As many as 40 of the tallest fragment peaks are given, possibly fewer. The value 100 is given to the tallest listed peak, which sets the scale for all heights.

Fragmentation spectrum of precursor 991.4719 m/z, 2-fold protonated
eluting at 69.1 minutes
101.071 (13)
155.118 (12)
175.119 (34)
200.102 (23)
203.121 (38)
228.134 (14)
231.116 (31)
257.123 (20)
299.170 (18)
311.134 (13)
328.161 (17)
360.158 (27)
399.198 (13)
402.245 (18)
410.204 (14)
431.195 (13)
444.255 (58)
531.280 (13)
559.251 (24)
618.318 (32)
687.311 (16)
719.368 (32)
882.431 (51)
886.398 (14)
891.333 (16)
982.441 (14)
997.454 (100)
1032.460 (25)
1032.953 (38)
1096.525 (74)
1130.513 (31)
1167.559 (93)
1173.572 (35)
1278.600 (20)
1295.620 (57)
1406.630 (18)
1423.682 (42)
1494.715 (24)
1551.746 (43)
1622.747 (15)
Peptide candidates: {"VMEAGAQQAVDYTSENIR": 0.99}
Modifications: none
Matched peaks: {"101.071": "immonium Q", "175.119": "y1", "200.102": "int. AQ", "203.121": "a2", "228.134": "int. NI", "231.116": "b2", "257.123": "int. QQ", "299.170": "int. QAV", "328.161": "int. AQQ", "360.158": "b3", "399.198": "int. AQQA", "402.245": "y3", "431.195": "b4", "559.251": "b6", "618.318": "y5", "687.311": "b7", "719.368": "y6", "882.431": "y7", "886.398": "b9", "997.454": "y8", "1096.525": "y9", "1167.559": "y10", "1278.600": "y11-NH3", "1295.620": "y11", "1423.682": "y12", "1494.715": "y13", "1551.746": "y14"}

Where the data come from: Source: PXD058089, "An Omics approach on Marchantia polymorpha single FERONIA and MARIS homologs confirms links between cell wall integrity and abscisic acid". The sample comes from Marchantia polymorpha. Experimental condition: run type: fraction series; material: thallus with rhizoids; pooled conditions: Tak-1, Tak-2, Mpfer-1, Mpmri-1; extract: strong cation exchange fractionation; fraction: SCX fraction 5. Digestion protease: trypsin. Measured on Q Exactive Plus (HCD).